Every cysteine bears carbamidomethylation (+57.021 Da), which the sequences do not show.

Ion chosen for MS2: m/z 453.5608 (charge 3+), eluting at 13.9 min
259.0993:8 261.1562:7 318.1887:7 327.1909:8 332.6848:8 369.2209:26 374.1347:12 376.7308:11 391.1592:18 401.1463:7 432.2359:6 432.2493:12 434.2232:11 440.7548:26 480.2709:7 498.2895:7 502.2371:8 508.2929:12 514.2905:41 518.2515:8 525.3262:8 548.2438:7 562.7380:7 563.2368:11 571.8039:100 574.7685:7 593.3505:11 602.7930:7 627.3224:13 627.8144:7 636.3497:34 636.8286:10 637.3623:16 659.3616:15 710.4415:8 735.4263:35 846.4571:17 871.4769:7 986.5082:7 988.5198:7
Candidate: SEDFQVQRPPR
Chance of being right: 0.99
Alternatives: nothing close
PTMs: none | Calculated mass: 1357.6739 Da | Precursor error: -9.8 ppm | Matched intensity: 60% | Cleavages seen: 7 of 10 | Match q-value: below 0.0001 | From protein: PML-RARA-regulated adapter molecule 1 (Pram1, Q6BCL1) | Location: 438-448 | Organism: Mus musculus
Labelled peaks: [(369.2209, "y3"), (525.3262, "y4"), (327.1909, "y5^2"), (376.7308, "y6^2"), (440.7548, "y7^2"), (514.2905, "y8^2"), (571.8039, "y9^2"), (508.2929, "y4-NH3"), (636.3497, "y5-NH3"), (735.4263, "y6-NH3"), (432.2493, "y7-NH3^2"), (627.3224, "y10-H2O^2"), (627.8144, "y10-NH3^2"), (391.1592, "internal DFQ")]

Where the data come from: Organism of origin: Mus musculus. Sample details: material: spleen macrophages; health: beta-thalassemia; genotype: Hbbth3/+ (heterozygous beta1/beta2 globin deletion). Enzymatic digestion was performed using trypsin. Note that the instrument was timsTOF Pro 2.